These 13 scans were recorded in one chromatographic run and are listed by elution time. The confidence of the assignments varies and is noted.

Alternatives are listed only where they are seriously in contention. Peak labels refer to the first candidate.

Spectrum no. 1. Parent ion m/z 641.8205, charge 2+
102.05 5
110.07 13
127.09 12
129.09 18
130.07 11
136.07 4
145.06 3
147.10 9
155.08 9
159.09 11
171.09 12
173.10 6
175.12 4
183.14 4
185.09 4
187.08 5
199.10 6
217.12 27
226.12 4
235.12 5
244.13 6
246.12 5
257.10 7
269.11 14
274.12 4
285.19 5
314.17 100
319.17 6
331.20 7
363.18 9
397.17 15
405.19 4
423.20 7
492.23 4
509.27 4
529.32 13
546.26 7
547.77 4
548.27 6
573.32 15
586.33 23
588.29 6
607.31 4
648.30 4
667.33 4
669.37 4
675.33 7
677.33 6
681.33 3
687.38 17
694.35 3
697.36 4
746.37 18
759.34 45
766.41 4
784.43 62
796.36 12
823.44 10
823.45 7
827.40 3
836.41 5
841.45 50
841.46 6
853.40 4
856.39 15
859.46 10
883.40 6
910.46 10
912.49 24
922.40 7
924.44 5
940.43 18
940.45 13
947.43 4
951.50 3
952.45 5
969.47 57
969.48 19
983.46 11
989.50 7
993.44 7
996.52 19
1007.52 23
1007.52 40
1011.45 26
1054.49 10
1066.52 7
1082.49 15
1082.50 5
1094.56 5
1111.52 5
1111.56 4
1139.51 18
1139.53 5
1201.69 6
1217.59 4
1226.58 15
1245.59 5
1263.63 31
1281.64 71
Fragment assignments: y7 (675.33) | y8 (746.37) | y9 (859.46) | y10 (996.52) | b4 (423.20) | b7 (694.35) | y9-H2O (841.45) | b4-H2O (405.19) | a1 (102.05) | prec (1281.64) | imm. H (110.07)
Putative IDs:
* EGVHIASPGTGEK isolated at M+1 | 0.30
Neutral mass: 1281.626 Da (M+1 peak)

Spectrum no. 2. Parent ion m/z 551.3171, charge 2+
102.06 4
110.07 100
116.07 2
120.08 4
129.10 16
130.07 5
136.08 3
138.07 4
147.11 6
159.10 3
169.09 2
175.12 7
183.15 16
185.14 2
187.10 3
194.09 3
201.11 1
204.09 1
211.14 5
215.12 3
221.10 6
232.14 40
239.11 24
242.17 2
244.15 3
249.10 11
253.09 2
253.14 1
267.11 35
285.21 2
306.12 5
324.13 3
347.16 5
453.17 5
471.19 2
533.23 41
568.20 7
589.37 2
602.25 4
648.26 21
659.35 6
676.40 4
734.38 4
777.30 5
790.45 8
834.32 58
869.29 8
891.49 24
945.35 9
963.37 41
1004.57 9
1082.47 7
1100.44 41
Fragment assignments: y1 (175.12) | y5 (589.37) | y6 (676.40) | y7 (790.45) | y8 (891.49) | y9 (1004.57) | b2 (211.14) | a2 (183.15)
Putative IDs:
* PLTNSTITVR | 0.85
Error: +0.6 ppm
Neutral mass: 1100.620 Da

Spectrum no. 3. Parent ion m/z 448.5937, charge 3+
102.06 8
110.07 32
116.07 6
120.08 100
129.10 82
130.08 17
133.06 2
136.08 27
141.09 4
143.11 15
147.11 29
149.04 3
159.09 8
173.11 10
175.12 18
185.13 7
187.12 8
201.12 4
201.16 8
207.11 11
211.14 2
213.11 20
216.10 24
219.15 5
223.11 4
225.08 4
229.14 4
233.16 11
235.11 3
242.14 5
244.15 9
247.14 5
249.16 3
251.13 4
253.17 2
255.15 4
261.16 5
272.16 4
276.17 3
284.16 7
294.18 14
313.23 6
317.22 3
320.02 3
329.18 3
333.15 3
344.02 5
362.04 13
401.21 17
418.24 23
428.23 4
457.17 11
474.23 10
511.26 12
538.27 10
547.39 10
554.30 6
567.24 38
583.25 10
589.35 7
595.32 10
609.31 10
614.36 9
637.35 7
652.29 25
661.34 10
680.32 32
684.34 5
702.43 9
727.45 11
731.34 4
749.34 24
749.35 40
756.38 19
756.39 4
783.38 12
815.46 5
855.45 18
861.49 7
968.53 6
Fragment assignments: y1 (175.12) | y3 (401.21) | y4 (538.27) | y5 (609.31) | y6 (756.38) | y7 (855.45) | y7++ (428.23) | y8 (968.53) | b2-NH3 (211.14) | imm. E (102.06) | imm. H (110.07) | imm. F (120.08)
Putative IDs:
* KVFIVFAHPER isolated at M+1 | 0.95
Neutral mass: 1342.759 Da (M+1 peak)

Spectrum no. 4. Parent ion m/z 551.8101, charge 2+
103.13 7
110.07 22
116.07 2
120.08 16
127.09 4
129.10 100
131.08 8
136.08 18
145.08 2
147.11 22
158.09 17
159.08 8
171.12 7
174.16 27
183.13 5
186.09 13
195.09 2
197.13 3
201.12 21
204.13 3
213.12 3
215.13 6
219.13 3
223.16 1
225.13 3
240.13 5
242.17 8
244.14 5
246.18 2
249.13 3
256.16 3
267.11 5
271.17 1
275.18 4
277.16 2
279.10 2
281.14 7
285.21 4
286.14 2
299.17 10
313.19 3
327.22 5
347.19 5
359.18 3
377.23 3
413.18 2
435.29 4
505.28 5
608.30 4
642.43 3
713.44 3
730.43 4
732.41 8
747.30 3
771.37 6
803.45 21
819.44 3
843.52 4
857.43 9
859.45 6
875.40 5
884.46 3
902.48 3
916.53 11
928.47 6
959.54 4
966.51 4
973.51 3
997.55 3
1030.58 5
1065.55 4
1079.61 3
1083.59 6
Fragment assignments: y1 (147.11) | y2 (246.18) | y3 (377.23) | y4 (505.28) | y6 (732.41) | y7 (803.45) | y8 (916.53) | y1-H2O (129.10) | a2 (158.09) | a3 (271.17)
Putative IDs:
* NALAQVQMVK isolated at M+1 | 0.99
Neutral mass: 1101.606 Da (M+1 peak)

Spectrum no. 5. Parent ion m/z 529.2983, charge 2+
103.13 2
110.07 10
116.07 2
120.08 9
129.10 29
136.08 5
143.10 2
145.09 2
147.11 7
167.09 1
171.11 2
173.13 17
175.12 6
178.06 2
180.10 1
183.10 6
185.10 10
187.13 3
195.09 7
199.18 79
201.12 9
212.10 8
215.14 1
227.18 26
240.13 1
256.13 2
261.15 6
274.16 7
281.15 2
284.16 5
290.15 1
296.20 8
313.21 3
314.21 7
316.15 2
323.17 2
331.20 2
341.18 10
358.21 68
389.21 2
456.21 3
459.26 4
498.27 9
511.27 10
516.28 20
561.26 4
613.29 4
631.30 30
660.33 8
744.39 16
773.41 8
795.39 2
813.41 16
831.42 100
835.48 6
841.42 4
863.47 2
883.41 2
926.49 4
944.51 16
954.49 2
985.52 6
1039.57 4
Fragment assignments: y1 (147.11) | y2 (261.15) | y3 (358.21) | y4 (459.26) | y5 (516.28) | y6 (631.30) | y7 (744.39) | y8 (831.42) | y9 (944.51) | b2 (227.18) | b3 (314.21) | y1-H2O (129.10) | y3-NH3 (341.18) | y5-H2O (498.27) | y6-H2O (613.29) | y8-H2O (813.41) | y9-H2O (926.49) | b3-H2O (296.20) | a2 (199.18) | int(PN) (212.10)
Putative IDs:
* LLSLDGTPNK | 0.99
Error: +0.5 ppm
Neutral mass: 1056.582 Da
Termini: one end was not made by the enzyme

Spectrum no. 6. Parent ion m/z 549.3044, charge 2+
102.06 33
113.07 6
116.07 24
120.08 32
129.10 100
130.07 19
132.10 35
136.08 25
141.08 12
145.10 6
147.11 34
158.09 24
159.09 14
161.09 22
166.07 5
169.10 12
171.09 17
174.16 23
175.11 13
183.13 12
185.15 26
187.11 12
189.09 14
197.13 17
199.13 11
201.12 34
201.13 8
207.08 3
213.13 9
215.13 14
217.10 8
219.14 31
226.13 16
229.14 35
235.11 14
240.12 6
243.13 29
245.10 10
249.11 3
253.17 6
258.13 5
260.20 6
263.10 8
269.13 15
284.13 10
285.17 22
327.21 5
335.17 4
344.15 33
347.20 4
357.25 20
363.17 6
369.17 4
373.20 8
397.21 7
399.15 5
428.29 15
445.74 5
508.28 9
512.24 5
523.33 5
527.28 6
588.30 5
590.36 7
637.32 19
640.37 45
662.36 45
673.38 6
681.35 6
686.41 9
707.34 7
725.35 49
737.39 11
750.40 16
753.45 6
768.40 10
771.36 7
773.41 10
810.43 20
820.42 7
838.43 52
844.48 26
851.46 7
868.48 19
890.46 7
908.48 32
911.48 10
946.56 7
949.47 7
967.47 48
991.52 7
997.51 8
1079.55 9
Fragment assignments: y1 (147.11) | y2 (260.20) | y3 (357.25) | y4 (428.29) | y6 (640.37) | y7 (753.45) | y8 (868.48) | y9 (997.51) | b3 (344.15) | y8-NH3 (851.46) | a2 (201.12) | imm. E (102.06)
Putative IDs:
* VEDIPDAPLK isolated at M+1 | 0.90
Neutral mass: 1096.594 Da (M+1 peak)

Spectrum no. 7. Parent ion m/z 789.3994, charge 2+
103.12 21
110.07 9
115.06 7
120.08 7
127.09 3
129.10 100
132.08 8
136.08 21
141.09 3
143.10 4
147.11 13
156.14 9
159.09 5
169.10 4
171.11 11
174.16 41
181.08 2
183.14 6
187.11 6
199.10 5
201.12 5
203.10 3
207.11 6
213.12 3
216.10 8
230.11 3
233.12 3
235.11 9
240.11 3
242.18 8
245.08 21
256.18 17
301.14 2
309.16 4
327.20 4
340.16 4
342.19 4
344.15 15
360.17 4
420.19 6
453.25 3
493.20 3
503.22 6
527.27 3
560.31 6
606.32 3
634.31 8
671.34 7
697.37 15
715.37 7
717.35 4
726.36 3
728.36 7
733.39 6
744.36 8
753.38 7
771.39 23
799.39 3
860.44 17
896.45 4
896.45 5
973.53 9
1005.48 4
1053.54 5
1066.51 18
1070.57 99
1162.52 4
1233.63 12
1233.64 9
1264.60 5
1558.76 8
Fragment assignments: y5 (560.31) | y6 (697.37) | y7 (860.44) | y8 (973.53) | y9 (1070.57) | y10 (1233.64) | b2 (245.08) | b3 (344.15) | b6 (717.35) | y9-NH3 (1053.54) | y9-NH3++ (527.27) | y12-H2O++ (715.37) | imm. H (110.07) | imm. Y (136.08)
Putative IDs:
* EDVYPLYHNASLR isolated at M+1 | 0.90
Neutral mass: 1576.784 Da (M+1 peak)

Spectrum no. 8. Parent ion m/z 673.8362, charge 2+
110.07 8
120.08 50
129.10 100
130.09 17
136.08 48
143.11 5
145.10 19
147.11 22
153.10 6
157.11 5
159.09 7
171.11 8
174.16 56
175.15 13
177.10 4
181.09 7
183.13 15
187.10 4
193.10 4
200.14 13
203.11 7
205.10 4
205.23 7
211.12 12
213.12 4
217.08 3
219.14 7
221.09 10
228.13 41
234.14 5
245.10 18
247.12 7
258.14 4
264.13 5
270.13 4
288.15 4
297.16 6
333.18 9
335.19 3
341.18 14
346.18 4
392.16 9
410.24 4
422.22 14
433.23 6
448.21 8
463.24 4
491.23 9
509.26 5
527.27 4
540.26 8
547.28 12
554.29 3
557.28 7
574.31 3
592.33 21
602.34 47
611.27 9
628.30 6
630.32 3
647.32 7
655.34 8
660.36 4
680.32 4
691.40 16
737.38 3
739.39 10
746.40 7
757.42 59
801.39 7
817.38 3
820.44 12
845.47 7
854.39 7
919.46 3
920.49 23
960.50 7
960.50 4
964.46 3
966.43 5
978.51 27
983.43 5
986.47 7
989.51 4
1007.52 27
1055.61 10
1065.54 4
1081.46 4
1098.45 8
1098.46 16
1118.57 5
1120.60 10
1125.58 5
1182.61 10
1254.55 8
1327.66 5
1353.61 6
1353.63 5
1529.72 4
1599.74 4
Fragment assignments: y2 (234.14) | y3 (335.19) | y4 (422.22) | y6 (592.33) | y7 (691.40) | y8 (820.44) | y10 (978.51) | y11 (1125.58) | y12 (1182.61) | b2 (221.09) | y1-H2O (129.10) | y1-NH3 (130.09) | y6-H2O (574.31) | y10-H2O (960.50) | y11-H2O++ (554.29) | a2 (193.10) | imm. F (120.08) | imm. Y (136.08)
Putative IDs:
* YGFGTEVGISTSK isolated at M+1 | 0.99
Neutral mass: 1345.658 Da (M+1 peak)

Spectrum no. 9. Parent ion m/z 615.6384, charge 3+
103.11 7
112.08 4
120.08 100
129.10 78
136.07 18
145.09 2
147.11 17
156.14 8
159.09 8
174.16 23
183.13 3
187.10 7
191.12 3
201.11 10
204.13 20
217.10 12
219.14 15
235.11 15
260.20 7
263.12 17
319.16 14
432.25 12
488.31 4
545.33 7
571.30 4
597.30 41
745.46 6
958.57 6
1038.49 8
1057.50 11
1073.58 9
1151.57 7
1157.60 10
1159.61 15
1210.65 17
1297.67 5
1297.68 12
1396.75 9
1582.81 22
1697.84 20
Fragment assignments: y2 (204.13) | y3 (319.16) | y4 (432.25) | y5 (545.33) | y7 (745.46) | y9 (958.57) | y10 (1073.58) | y11 (1210.65) | y12 (1297.68) | y13 (1396.75) | y15 (1582.81) | y16 (1697.84) | y11-NH3++ (597.30) | a2 (235.11) | imm. F (120.08)
Putative IDs:
* FDGEVSHDGK[+27.9949]SLIIDGK | 0.90
Error: -1.0 ppm
Neutral mass: 1843.893 Da

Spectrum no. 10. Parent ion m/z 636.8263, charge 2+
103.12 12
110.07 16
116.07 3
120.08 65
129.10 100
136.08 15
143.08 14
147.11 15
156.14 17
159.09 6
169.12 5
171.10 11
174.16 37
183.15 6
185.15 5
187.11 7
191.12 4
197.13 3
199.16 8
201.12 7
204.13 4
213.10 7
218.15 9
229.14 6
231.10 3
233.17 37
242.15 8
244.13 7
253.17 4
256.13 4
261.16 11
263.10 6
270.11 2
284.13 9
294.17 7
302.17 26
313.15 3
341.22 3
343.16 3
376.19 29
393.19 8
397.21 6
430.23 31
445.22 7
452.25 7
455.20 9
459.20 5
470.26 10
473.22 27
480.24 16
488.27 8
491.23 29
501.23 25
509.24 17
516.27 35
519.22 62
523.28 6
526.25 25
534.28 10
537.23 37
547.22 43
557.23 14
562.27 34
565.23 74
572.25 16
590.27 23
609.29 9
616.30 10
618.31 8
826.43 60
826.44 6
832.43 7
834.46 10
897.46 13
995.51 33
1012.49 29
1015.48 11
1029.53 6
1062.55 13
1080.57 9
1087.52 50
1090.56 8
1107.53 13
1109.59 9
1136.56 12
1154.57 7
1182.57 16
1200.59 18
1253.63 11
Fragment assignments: y2 (218.15) | y4 (430.23) | y6 (616.30) | y8 (826.43) | y9 (897.46) | y10 (1012.49) | b2 (261.16) | b3 (376.19) | y1-H2O (129.10) | y2-NH3 (201.12) | a2 (233.17) | int(DAPL) (397.21) | int(PLDAPD) (609.29) | imm. F (120.08)
Putative IDs:
* LFDAPLDAPDAK | 0.99
Error: -1.4 ppm
Neutral mass: 1271.638 Da
Termini: one end was not made by the enzyme

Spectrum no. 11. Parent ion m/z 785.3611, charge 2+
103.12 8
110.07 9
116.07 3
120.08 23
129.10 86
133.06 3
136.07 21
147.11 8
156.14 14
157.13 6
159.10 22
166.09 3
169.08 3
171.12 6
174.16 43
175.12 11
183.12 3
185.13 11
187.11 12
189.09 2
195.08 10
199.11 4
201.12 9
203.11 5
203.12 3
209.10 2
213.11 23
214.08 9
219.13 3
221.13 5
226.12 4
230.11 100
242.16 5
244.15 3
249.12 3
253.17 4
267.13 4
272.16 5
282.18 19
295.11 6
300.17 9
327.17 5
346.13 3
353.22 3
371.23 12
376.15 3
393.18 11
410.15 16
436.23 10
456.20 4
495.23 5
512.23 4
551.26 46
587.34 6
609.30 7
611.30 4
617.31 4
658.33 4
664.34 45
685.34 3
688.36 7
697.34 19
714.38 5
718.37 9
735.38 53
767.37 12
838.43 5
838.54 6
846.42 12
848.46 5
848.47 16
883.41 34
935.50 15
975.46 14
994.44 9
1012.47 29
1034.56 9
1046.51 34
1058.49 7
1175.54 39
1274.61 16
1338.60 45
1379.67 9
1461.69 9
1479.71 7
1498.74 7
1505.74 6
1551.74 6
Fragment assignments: y1 (175.12) | y5 (587.34) | y6 (718.37) | y7 (846.42) | y8 (975.46) | y9 (1046.51) | y11 (1274.61) | b2 (295.11) | imm. F (120.08)
Putative IDs:
* FM[+15.9949]DIAEQMGNQLR isolated at M+1 | 0.70
Neutral mass: 1568.708 Da (M+1 peak)

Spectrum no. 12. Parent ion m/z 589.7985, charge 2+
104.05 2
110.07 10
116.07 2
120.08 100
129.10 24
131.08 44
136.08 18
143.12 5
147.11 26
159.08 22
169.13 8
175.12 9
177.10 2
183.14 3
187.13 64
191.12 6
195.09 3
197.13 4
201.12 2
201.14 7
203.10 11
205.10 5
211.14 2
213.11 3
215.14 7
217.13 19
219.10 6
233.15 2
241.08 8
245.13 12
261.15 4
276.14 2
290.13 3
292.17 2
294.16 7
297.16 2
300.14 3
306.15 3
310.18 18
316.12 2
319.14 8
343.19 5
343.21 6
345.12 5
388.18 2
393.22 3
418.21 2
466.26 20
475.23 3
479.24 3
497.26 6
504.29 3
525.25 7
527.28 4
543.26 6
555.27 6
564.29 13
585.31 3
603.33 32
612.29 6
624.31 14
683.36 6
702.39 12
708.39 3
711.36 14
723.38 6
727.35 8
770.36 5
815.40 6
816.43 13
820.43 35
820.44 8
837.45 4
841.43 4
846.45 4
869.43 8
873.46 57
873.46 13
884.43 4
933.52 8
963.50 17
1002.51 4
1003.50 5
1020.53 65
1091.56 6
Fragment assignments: y1 (147.11) | y2 (310.18) | y4 (466.26) | y5 (603.33) | y6 (702.39) | y7 (816.43) | y8 (873.46) | y9 (1020.53) | y10 (1091.56) | b2 (159.08) | b3 (306.15) | b8 (770.36) | b9 (869.43) | y2-H2O (292.17) | y6-NH3++ (343.19) | y9-NH3 (1003.50) | a2 (131.08) | a9 (841.43) | int(FG-CO) (177.10) | int(HG) (195.09) | int(FG) (205.10) | int(VHG) (294.16) | int(FGN) (319.14) | int(FGNV) (418.21) | imm. H (110.07) | imm. F (120.08) | imm. Y (136.08)
Putative IDs:
* SAFGNVHGVYK | 0.99
Error: -4.7 ppm
Neutral mass: 1177.582 Da
Termini: one end was not made by the enzyme

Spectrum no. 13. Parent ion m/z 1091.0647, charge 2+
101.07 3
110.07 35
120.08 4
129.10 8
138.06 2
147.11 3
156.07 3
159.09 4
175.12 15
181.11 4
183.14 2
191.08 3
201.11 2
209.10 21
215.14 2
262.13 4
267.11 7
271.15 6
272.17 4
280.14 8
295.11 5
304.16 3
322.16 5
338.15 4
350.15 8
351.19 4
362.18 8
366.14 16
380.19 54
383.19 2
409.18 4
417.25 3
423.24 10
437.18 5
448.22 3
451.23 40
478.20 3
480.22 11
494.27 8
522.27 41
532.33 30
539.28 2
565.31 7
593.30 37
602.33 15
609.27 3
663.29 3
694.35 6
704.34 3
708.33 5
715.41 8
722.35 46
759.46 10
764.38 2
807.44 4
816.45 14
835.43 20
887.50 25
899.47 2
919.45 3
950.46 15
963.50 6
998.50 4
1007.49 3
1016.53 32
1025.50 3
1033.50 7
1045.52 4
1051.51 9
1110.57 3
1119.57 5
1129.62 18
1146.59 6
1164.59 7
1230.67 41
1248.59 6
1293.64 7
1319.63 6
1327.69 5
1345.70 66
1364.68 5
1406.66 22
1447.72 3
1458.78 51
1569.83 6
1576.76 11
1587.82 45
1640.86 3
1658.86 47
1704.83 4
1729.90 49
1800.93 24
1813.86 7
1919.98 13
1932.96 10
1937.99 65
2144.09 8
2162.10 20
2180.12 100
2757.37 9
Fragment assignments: y1 (175.12) | y2 (304.16) | y3 (417.25) | y5 (602.33) | y6 (715.41) | y7 (816.45) | y8 (887.50) | y9 (1016.53) | y10 (1129.62) | y10++ (565.31) | y11 (1230.67) | y12 (1345.70) | y13 (1458.78) | y14 (1587.82) | y15 (1658.86) | y16 (1729.90) | y17 (1800.93) | y18 (1937.99) | b3 (380.19) | b4 (451.23) | b5 (522.27) | b6 (593.30) | b7 (722.35) | b8 (835.43) | b9 (950.46) | b10 (1051.51) | b11 (1164.59) | b12 (1293.64) | b13 (1364.68) | y12-H2O (1327.69) | y14-H2O (1569.83) | y15-H2O (1640.86) | y18-H2O (1919.98) | y19-NH3++ (1025.50) | b3-H2O (362.18) | b7-H2O (704.34) | b10-H2O (1033.50) | b11-H2O (1146.59) | b14-H2O (1447.72) | a2 (215.14) | a4 (423.24) | a5 (494.27) | a7 (694.35) | a8 (807.44) | prec (2180.12) | int(HA-CO) (181.11) | int(HA) (209.10) | int(EH) (267.11) | int(HAA) (280.14) | int(EHA) (338.15) | int(EHAA) (409.18) | imm. H (110.07)
Putative IDs:
* LEHAAAEIDTLEATIANLER isolated at M+1 | 0.99
Neutral mass: 2180.115 Da (M+1 peak)

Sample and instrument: Protease for the digest: trypsin.